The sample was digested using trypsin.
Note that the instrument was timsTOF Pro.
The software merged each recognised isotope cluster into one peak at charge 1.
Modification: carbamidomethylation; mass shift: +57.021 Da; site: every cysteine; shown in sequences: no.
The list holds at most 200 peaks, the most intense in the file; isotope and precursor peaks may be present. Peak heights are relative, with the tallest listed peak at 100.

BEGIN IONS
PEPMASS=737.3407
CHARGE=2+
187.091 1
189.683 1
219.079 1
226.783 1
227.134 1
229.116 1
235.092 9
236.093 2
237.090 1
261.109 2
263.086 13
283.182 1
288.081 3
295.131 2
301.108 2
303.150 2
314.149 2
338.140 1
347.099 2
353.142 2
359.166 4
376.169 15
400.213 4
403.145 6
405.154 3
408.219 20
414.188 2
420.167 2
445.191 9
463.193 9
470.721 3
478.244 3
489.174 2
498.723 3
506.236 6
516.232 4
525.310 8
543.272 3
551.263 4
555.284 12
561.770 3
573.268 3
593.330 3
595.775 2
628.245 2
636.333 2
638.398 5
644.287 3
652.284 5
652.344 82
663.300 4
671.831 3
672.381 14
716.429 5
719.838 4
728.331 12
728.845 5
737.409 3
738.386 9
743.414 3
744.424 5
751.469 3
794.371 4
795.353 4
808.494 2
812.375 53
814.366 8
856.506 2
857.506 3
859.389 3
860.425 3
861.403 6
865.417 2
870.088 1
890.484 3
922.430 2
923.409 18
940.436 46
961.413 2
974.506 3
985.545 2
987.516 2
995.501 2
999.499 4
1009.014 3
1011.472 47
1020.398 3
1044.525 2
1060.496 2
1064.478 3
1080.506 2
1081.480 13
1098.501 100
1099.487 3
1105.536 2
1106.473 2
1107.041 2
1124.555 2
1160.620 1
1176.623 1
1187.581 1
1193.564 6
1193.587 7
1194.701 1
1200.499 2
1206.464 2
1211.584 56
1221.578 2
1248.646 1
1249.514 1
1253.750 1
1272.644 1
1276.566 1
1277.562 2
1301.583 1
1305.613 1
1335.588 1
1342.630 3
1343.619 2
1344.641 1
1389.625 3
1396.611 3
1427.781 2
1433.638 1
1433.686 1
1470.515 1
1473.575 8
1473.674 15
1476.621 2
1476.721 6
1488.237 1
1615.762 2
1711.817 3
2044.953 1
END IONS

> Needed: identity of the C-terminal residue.
K = lysine.

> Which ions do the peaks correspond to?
{"408.22": "y4+", "555.28": "y5+", "652.34": "y6+", "812.38": "y7+", "940.44": "y8+", "470.72": "y8++", "1011.47": "y9+", "506.24": "y9++", "1098.50": "y10+", "1211.58": "y11+", "1342.63": "y12+", "671.83": "y12++", "263.09": "b2+", "376.17": "b3+", "795.35": "y7-NH3+", "923.41": "y8-NH3+", "1080.51": "y10-H2O+", "1081.48": "y10-NH3+", "1193.59": "y11-H2O+", "663.30": "y12-NH3++", "445.19": "b4-H2O+", "516.23": "b5-H2O+", "644.29": "b6-H2O+", "235.09": "a2+", "728.33": "parent-H2O++", "1473.67": "parent+", "236.09": "a2+ isotope"}

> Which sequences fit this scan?
MMLSAQCPFGGFK
Certainty: 99%
Could also be: none in contention

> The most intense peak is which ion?
Identity of m/z 1098.501: y10+ - the last 10 residues (SAQCPFGGFK), charge 1+.

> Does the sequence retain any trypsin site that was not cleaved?
Count: 0.